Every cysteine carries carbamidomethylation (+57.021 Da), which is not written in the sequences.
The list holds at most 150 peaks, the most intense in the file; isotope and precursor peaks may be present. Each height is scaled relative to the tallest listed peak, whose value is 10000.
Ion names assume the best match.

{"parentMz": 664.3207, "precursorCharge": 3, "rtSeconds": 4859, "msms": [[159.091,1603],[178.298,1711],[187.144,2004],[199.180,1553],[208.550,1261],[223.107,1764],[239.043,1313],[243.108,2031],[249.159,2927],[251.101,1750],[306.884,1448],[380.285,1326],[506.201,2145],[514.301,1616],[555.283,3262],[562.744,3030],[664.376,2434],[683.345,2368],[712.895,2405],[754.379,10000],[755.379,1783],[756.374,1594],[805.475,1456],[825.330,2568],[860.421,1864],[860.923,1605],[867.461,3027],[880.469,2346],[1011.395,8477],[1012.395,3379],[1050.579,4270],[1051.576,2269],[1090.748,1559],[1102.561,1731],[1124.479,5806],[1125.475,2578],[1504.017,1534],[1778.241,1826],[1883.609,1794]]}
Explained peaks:
754.38: y7
1011.40: b9
1124.48: b10
1012.40: b9 isotope
555.28: y5
562.74: b10++
867.46: y8
1125.48: b10 isotope
825.33: b7
683.35: y6
506.20: b9++
243.11: y2
755.38: y7 isotope
ID: SNHEEEVADLLAQIQASH, 0.90
Precursor error: +0.5 ppm; Intensity explained: 51%; Bonds covered: 7 of 17; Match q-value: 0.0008; Order not fixed by the main ion series: S1-V7, A8-D9, I14-A16, S17-H18

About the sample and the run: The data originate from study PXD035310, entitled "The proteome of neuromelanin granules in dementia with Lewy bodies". The sample was obtained from Homo sapiens. Exploratory study of the proteome of neuromelanin granules and the surrounding substantia nigra tissue, isolated by laser microdissection from post-mortem brains of dementia with Lewy bodies cases and healthy controls. Global label-free data-dependent proteomics was validated by targeted parallel reaction monitoring. Laser microdissected neuromelanin granules or surrounding substantia nigra tissue; formic acid, sonication, DTT/iodoacetamide, trypsin digestion; nano LC C18 105 min gradient on Orbitrap Fusion Lumos, DDA with HCD or PRM; label-free quantification. enzyme=trypsin. Spectra were acquired by HCD fragmentation; the instrument was Orbitrap Fusion Lumos.